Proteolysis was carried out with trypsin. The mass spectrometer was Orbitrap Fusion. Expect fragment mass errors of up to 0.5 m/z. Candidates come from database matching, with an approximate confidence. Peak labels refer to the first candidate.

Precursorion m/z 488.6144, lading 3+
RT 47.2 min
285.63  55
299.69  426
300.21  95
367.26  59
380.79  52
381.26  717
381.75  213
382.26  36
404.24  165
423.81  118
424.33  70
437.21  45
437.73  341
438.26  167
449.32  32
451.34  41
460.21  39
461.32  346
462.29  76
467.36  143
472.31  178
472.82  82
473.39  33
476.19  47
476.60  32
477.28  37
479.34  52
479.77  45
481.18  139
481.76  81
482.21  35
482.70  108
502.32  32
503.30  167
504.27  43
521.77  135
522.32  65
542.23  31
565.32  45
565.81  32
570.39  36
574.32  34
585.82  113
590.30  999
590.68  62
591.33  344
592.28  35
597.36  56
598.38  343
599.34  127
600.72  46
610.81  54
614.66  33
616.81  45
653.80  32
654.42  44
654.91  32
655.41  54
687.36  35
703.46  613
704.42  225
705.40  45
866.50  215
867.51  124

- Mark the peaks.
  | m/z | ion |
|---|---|
| 404.24 | y4 |
| 503.30 | y5 +V |
| 590.30 | y6 +S |
| 703.46 | y7 +I |
| 866.50 | y8 +Y |
| 502.32 | y9 2+ +H |
| 461.32 | b2 +[TMTpro]-GV |
| 598.38 | b3 +H |
| 299.69 | b3 2+ |
| 381.26 | b4 2+ +Y |
| 437.73 | b5 2+ +I |
| 481.18 | b6 2+ +S |
| 574.32 | b8 2+ +VS |
| 472.31 | b6-H2O 2+ |
| 521.77 | b7-H2O 2+ |
| 570.39 | a3 |
| 482.70 | precursor-H2O 3+ |
| 462.29 | b2 iso1 |
| 504.27 | y5 iso1 |
| 599.34 | b3 iso1 |
| 704.42 | y7 iso1 |
| 867.51 | y8 iso1 |

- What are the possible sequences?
  #1 [TMTpro]-GVHYISVSAAR	99%